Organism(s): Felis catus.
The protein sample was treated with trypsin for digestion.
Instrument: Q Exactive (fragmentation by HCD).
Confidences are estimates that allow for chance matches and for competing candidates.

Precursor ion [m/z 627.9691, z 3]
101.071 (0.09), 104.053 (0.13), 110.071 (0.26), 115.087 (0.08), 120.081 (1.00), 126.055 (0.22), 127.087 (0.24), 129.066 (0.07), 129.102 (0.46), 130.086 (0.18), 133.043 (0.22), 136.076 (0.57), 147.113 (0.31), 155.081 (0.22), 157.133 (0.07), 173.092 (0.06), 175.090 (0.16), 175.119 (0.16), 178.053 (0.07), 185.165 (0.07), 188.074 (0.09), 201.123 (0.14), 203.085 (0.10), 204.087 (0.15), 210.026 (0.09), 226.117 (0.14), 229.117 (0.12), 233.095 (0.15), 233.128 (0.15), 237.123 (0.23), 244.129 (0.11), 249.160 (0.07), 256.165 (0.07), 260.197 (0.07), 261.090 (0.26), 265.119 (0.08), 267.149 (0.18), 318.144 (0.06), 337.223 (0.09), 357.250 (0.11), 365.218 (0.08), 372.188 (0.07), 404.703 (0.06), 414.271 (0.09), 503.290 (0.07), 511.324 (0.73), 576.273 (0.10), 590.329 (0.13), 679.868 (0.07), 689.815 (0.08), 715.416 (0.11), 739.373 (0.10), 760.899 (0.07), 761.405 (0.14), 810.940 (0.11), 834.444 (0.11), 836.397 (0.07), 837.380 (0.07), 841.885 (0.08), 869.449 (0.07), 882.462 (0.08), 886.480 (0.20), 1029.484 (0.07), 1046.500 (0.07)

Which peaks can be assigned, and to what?
147.113  y1
260.197  y2
357.250  y3
414.271  y4
511.324  y5
256.165  y5++
715.416  y7
886.480  y9
1046.500  y10
244.129  b2
372.188  b3
576.273  b5
836.397  b7
129.102  y1-H2O
130.086  y1-NH3
869.449  y9-NH3
1029.484  y10-NH3
226.117  b2-H2O
127.087  internal GP-CO
155.081  internal GP
318.144  internal GPY
365.218  internal PGPL
101.071  imm. Q
120.081  imm. F
133.043  imm. C(cam)
136.076  imm. Y

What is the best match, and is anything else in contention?
#1 DKQFGPYC(cam)GNGFPGPLK: very high